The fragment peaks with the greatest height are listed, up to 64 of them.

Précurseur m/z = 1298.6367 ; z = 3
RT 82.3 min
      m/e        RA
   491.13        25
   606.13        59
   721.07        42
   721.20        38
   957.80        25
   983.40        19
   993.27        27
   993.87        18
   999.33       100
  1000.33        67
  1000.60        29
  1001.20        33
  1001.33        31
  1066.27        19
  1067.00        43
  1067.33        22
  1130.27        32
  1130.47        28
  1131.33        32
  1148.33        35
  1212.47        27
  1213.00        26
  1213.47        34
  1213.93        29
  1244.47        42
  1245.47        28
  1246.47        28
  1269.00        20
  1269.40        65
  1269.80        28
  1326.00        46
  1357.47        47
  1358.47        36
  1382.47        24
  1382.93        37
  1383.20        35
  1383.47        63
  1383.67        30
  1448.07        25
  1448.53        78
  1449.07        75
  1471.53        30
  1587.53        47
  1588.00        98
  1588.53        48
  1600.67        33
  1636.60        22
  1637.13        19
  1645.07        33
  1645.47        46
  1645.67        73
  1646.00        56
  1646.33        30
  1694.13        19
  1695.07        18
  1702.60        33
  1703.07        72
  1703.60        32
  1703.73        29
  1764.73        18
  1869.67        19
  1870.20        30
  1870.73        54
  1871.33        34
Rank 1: (tmtpro)-ADN(deam)N(deam)FNK(tmtpro)EQQNAFYEILNMPNLNEEQR (60%) / (tmtpro)-ADN(deam)NFNK(tmtpro)EQQN(deam)AFYEILNMPNLNEEQR (5%)
Localization is not certain.
Neutral mass: 3892.888 Da
Peaks accounted for for the leading candidate:
mz,ion
491.13,b2
606.13,b3
721.07,b4
957.80,b11^2
993.27,b12^2
999.33,y8
1000.33,y8 13C
1067.00,b13^2
1130.27,y9
1148.33,b14^2
1212.47,b15^2
1244.47,y10
1245.47,y10 13C
1269.40,b16^2
1326.00,b17^2
1357.47,y11
1358.47,y11 13C
1382.93,b18^2
1448.53,b19^2
1587.53,y23^2
1645.07,y24^2
1702.60,y25^2

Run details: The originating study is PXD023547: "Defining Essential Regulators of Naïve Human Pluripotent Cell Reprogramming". This sample is of Homo sapiens origin. Sample details: material: pluripotent stem cell chromatin; extract: anti-PCGF3+5 chromatin immunoprecipitation (RIME). The sample was digested using trypsin. Fragment spectra were generated by CID and measured on Orbitrap Fusion Lumos. Expect fragment mass errors of up to 0.5 m/z.